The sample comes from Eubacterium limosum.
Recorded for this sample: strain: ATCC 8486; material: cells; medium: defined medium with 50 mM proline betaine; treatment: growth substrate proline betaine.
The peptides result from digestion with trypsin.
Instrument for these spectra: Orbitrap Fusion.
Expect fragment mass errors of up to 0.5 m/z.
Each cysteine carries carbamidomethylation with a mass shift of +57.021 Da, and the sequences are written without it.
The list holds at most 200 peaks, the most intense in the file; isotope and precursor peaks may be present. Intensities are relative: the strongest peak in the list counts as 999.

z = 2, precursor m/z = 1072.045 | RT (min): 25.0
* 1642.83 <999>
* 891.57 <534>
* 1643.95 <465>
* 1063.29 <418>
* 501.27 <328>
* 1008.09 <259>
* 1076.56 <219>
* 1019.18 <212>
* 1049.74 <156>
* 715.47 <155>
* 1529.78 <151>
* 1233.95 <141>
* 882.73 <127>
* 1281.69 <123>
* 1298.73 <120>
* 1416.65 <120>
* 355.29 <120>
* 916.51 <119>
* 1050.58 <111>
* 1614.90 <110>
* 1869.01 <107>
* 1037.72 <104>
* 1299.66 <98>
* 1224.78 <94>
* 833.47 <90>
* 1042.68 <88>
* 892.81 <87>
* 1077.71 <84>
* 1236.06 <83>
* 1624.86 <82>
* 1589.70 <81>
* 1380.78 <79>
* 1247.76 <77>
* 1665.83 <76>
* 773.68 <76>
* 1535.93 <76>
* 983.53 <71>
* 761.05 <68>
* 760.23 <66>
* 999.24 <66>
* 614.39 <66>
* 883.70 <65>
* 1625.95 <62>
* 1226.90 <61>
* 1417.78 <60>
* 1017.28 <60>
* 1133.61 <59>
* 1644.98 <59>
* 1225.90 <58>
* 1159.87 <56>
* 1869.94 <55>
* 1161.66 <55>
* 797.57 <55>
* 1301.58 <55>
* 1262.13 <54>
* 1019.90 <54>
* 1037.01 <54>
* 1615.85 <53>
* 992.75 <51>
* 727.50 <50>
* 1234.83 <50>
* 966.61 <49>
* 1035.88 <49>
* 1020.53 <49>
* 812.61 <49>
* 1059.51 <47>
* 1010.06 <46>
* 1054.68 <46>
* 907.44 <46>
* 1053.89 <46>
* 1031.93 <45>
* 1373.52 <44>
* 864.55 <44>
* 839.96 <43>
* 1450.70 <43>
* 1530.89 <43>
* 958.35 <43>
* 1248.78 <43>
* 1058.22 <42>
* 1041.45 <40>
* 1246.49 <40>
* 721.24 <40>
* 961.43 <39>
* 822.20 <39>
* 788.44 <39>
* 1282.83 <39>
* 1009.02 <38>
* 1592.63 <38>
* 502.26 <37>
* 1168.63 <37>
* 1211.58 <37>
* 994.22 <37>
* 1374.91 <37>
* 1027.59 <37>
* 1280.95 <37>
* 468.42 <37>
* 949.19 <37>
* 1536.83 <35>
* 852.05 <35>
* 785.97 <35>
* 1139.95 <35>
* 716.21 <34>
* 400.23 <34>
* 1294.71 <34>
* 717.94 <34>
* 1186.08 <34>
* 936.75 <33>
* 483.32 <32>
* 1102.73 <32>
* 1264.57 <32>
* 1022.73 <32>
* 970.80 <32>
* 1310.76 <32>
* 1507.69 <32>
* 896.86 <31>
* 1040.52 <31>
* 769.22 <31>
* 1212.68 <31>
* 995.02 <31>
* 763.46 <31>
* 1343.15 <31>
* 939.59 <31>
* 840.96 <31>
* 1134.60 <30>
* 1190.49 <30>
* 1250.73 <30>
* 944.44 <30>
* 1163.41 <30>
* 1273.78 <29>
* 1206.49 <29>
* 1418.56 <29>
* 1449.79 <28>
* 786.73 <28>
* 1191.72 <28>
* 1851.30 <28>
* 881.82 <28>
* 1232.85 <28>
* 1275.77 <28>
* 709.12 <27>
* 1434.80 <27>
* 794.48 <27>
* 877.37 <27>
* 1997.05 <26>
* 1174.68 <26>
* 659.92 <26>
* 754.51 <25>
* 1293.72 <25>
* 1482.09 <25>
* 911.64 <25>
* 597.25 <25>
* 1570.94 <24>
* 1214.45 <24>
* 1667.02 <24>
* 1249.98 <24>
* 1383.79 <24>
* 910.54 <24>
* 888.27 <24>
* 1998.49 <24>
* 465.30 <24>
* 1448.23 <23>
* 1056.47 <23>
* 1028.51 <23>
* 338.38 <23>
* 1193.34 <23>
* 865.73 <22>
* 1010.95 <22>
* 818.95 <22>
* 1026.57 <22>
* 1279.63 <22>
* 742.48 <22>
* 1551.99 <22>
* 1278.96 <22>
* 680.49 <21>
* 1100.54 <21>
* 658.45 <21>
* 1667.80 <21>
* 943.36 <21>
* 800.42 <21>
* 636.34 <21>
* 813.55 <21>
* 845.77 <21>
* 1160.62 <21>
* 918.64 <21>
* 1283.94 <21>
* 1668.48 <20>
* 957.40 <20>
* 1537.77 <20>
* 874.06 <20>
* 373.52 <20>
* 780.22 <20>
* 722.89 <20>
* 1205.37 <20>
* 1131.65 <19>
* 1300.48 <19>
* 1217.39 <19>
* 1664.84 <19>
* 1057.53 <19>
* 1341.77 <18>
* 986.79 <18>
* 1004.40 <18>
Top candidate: VFDGMGRPTDGGPEIIPEKK
Estimated confidence: very strong
PTMs: none | Formula: C94H151N25O30S | Explained intensity: 39% | Cleavages seen: 11 of 19 | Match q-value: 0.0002 | Neutral mass: 2142.075 Da | Residues whose order the peaks leave open: V1-D3, G4-R7, P8-T9, P13-E14, P17-E18
Peak assignments: y4 at 501.27; y5 at 614.39; y6 at 727.50; y13 at 1380.78; y17^2 at 891.57; b7 at 763.46; b9 at 961.43; b10 at 1076.56; b11 at 1133.61; b12 at 1190.49; b14 at 1416.65; b15 at 1529.78; b16 at 1642.83; b18 at 1869.01; b19 at 1997.05; y4-H2O at 483.32; y10-H2O at 1049.74; y17-H2O^2 at 882.73; b9-NH3 at 944.44; b10-NH3 at 1059.51; b16-H2O at 1624.86; a16 at 1614.90; precursor-H2O^2 at 1063.29; y4 13C at 502.26; b10 13C at 1077.71; b11 13C at 1134.60; b14 13C at 1417.78; b15 13C at 1530.89; b16-H2O 13C at 1625.95; b16 13C at 1643.95; b18 13C at 1869.94